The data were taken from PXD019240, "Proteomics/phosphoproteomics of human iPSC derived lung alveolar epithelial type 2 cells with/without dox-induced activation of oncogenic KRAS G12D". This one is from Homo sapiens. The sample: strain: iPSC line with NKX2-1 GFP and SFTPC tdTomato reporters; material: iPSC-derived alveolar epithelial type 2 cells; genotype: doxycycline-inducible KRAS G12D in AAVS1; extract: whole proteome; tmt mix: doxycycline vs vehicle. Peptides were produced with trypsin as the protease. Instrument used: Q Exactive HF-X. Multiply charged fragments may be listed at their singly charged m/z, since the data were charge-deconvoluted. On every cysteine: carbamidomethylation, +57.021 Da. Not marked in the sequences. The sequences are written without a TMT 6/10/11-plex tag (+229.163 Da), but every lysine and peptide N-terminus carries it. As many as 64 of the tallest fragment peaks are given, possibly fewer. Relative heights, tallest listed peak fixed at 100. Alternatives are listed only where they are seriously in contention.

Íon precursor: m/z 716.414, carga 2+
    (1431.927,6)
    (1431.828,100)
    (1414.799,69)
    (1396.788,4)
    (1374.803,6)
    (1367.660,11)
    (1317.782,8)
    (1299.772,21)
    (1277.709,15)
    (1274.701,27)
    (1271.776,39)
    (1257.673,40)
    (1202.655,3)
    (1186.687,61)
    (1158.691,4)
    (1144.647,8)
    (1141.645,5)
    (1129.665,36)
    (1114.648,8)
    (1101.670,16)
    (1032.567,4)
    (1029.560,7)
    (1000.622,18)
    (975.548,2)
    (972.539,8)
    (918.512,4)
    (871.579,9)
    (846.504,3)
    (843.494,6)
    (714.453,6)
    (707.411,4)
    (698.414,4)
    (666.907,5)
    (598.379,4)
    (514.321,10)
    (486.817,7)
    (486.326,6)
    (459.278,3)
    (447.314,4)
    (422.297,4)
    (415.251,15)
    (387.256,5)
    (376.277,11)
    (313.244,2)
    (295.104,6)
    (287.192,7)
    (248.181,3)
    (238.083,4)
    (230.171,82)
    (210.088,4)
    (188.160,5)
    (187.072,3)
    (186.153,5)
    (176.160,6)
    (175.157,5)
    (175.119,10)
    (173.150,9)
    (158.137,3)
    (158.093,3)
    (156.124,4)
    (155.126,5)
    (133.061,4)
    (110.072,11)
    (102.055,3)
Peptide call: GQVKEEGIN
Chance of being right: 0.99
Theoretical neutral mass: 1430.8135 Da | Cleavages seen: 8 of 8 | Protein's organism: Homo sapiens | Neutral mass: 1430.813 Da
Assignments:
ion	m/z
Imm-E	102.055
y1	133.061
intact tag	230.171
b1	287.192
a2	387.256
b2	415.251
a3	486.326
b3	514.321
precursor-18(2+)	707.411
b4	871.579
y6	918.512
b5	1000.622
a6	1101.670
b6	1129.665
a7	1158.691
b7	1186.687
a8	1271.776
b8	1299.772
precursor	1431.828